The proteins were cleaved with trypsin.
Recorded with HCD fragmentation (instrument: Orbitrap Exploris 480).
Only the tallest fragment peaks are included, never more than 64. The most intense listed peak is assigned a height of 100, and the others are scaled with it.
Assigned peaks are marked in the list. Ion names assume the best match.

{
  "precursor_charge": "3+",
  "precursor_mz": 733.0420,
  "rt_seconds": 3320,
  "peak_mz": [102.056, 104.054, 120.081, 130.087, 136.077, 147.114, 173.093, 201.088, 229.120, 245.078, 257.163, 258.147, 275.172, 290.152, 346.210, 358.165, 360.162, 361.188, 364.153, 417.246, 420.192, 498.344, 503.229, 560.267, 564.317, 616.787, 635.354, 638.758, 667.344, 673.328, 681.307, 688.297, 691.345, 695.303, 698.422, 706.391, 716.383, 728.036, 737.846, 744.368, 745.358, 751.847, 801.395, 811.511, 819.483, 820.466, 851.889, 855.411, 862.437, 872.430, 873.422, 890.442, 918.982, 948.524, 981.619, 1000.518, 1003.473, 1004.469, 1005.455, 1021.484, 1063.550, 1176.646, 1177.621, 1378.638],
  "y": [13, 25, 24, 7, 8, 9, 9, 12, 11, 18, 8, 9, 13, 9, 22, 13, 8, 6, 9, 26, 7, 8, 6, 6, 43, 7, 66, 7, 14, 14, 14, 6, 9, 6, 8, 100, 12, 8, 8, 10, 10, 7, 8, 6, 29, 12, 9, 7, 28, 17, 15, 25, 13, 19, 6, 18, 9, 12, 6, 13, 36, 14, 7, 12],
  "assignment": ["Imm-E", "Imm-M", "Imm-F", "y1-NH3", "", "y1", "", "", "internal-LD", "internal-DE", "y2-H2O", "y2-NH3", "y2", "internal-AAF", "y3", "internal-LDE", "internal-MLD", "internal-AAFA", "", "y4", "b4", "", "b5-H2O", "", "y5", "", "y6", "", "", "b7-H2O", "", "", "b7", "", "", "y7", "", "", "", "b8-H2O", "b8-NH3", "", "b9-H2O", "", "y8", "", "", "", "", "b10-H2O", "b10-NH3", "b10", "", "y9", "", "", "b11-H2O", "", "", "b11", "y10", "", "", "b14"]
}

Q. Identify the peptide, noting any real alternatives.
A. ASFNTGLAGAMLDELAAFAAQK [confident, 99%]

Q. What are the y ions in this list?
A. y1, y2, y3, y4, y5, y6, y7, y8, y9 and y10.